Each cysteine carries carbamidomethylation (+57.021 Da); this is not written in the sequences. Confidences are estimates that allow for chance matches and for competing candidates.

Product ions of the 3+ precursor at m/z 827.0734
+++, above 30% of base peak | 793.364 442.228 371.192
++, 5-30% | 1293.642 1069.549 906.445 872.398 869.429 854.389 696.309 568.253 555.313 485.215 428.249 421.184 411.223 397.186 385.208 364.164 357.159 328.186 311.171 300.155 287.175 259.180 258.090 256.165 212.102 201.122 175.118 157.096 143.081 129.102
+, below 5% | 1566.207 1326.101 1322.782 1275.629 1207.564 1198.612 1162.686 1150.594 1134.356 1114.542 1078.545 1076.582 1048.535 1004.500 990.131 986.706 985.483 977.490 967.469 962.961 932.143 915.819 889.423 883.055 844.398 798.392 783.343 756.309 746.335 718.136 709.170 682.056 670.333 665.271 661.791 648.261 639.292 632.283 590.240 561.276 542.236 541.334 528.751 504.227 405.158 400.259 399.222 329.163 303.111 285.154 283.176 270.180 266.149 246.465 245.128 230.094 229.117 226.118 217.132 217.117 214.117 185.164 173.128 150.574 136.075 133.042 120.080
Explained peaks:
793.364: y8
442.228: b4
371.192: b3
300.155: LDA internal
143.081: b1
258.090: PC internal
555.313: b5
421.184: y4
485.215: PCVQ internal
397.186: y8^2
357.159: PCV internal
256.165: b2
696.309: y7
568.253: y5
129.102: y1-H2O
906.445: y9
364.164: y3
201.122: LD-CO internal
245.128: FP internal
590.240: PGAFGC internal
230.094: PC-CO internal
226.118: PGA internal
639.292: y6
120.080: F immonium
285.154: VQG internal
229.117: LD internal
977.490: y10
217.132: FP-CO internal
1078.545: y11
889.423: y18^2
962.961: y19^2
133.042: C(cam) immonium
504.227: FPCV internal
405.158: FPC internal
542.236: PCVQG internal
Plausible peptides:
#1 (carb)-VLDALFPCVQGGTTAIPGAFGCGK (prob. 99%)
PTMs: carbamylation on the N-terminus
Chemical formula: C109H171N29O33S2
Calculated mass: 2478.2036 Da
Precursor mass error: -2.1 ppm
Explained intensity: 59%
Backbone bonds with an ion: 15 of 23
Species: Homo sapiens
Order not fixed by the main ion series: P7-T13, C22-K24

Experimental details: Source organism: Homo sapiens. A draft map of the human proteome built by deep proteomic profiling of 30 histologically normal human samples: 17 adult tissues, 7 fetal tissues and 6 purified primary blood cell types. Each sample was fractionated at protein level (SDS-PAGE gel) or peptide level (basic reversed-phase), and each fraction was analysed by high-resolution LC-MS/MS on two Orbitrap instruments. Experimental condition: clinical group: histologically normal; time: adult; material: monocytes; extract: basic reversed-phase peptide fractionation; method: basic reversed-phase fractionation, LTQ Orbitrap Elite; fraction: 06. Cleavage enzyme: trypsin. Precursor fragmentation: HCD.